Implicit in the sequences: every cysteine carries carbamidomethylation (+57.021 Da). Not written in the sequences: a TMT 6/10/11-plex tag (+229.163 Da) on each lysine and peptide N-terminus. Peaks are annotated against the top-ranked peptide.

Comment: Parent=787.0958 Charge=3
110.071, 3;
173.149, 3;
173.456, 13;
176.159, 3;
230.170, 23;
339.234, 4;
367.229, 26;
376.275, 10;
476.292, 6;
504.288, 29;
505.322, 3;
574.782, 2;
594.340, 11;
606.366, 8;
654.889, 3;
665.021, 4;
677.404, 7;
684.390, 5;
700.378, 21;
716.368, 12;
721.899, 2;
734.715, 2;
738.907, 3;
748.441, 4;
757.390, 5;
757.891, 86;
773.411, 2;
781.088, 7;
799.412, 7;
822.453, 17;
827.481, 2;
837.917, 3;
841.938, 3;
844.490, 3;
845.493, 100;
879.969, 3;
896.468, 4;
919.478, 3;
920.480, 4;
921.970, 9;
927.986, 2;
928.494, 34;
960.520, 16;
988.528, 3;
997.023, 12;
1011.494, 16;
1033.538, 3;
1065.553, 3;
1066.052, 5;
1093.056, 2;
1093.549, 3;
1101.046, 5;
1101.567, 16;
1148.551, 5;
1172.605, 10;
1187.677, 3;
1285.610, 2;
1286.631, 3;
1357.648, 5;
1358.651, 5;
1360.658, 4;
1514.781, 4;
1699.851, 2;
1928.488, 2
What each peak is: 845.493 is y6 | 757.891 is b9(2+) | 928.494 is y13(2+) | 504.288 is b2 | 367.229 is b1 | 230.170 is tag ion | 700.378 is b8(2+) | 822.453 is y11(2+) | 960.520 is y7 | 997.023 is y14(2+) | 716.368 is b4 | 594.340 is b6(2+) | 1172.605 is y9 | 376.275 is y1 | 606.366 is y3 | 677.404 is y4 | 781.088 is prec-H2O(3+) | 476.292 is a2 | 684.390 is int. PDKN | 748.441 is y5 | 896.468 is int. PDKNPD | 339.234 is a1 | 1514.781 is b9 | 665.021 is y14(3+) | 879.969 is y12(2+) | 505.322 is y2 | 1187.677 is b6 | 1286.631 is y10 | 110.071 is immonium H | 841.938 is b11(2+) | 927.986 is b13(2+) | 827.481 is y6-H2O
Suggested sequence: HHPDKNPDDPAATEK
Match probability: 0.99
Mods: only the fixed ones
Intensity explained: 76%
Bond coverage: 13 of 14
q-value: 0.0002
From protein: DnaJ homolog subfamily C member 5B (DNAJC5B, Q9UF47)
Position in protein: 46-60
Observed mass: 2358.266 Da
Residues whose order the peaks leave open: P7-D8

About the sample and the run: The biological source of the sample is Homo sapiens. Sample conditions: material: sperm from semen; clinical group: normal. enzyme=trypsin. Fragmentation was carried out by HCD, with Orbitrap Fusion as the instrument.